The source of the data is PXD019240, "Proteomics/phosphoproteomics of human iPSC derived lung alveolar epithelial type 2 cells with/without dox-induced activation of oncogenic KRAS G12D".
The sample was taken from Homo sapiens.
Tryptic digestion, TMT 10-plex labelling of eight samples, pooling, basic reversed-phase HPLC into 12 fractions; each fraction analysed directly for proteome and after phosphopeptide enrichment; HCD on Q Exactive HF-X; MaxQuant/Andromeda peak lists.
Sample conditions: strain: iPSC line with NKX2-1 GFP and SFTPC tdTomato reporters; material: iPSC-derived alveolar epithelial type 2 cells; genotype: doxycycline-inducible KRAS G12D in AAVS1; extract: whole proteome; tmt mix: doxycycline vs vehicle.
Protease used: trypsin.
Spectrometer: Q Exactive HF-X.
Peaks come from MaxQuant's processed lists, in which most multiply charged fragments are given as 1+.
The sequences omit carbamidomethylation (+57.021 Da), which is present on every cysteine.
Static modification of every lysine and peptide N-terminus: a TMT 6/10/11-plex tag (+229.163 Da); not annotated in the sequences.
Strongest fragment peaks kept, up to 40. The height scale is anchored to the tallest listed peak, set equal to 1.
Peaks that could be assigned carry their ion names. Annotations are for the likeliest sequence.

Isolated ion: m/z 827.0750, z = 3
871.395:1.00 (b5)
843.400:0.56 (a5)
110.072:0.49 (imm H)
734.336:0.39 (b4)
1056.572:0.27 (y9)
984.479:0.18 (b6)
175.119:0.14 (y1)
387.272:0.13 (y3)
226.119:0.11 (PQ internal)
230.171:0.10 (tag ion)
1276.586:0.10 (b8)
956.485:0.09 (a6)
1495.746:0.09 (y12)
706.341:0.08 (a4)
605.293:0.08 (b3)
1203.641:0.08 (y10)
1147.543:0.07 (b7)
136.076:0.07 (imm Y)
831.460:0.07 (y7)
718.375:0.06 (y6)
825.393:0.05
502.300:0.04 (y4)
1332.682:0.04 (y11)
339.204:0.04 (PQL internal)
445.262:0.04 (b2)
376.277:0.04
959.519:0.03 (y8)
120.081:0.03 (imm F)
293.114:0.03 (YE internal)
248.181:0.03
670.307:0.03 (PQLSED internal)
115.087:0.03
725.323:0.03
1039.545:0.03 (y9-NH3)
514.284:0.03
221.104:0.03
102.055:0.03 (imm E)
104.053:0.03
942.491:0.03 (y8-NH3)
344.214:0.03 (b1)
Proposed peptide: NTCEHIYEFPQLSEDVIR
ID confidence: confident
Calculated monoisotopic mass: 2478.2052 Da
Bond coverage: 15 of 17
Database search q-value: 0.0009
Source protein: Protein unc-119 homolog B (UNC119B, A6NIH7)
Location: 199-216
Neutral mass: 2478.203 Da